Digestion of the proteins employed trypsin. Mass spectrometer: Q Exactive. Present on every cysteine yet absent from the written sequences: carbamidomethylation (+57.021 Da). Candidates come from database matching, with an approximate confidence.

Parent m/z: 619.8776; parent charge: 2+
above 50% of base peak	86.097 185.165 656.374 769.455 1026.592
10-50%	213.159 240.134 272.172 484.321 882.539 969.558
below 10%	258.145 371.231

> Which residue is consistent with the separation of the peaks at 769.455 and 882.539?
gap=113.084; residue=leucine or isoleucine (L/I); residue mass=113.084

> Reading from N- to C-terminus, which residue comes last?
Residue: arginine (R).

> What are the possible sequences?
  VLGSLLGDLVPR 99%

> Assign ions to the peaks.
y2 (272.172); y4 (484.321); y6 (656.374); y7 (769.455); y8 (882.539); y10 (1026.592); b2 (213.159); a2 (185.165); internal LGS-H2O (240.134); internal LGS (258.145); internal LGSL (371.231); L/I immonium (86.097)